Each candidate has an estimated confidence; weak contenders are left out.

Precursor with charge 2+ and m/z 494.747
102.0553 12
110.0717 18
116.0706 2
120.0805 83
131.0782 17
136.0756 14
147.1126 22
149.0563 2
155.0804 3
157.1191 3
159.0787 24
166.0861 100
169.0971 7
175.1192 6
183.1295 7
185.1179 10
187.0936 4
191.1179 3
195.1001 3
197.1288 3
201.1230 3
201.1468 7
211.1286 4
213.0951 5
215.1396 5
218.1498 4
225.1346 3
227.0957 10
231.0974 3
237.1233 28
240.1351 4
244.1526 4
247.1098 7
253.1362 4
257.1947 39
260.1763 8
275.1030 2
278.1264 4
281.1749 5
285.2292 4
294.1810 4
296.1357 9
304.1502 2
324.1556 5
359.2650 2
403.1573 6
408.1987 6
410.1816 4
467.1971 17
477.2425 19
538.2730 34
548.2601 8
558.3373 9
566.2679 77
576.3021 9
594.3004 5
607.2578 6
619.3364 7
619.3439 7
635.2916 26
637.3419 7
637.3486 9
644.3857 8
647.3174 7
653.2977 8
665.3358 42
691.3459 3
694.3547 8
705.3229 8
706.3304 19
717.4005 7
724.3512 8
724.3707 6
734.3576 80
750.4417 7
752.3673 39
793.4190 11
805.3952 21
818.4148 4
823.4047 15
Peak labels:
  166.0861 y1
  237.1233 y2
  324.1556 y3
  159.0787 b2
  296.1357 b3
  410.1816 b5
  467.1971 b6
  566.2679 b7
  665.3358 b8
  752.3673 b9
  823.4047 b10
  278.1264 b3-18
  548.2601 b7-18
  734.3576 b9-18
  805.3952 b10-18
  538.2730 a7
  637.3419 a8
  724.3707 a9
  110.0717 immonium H
  120.0805 immonium F
Candidates:
- ASHGGGVVSAF: very strong
Molecular formula: C43H65N13O14
Calculated monoisotopic mass: 987.4774 Da
Bonds covered: 8 of 10
Observed mass: 987.479 Da
Order not shown by the fragments: A1-S2

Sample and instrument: The protein sample was treated with trypsin for digestion.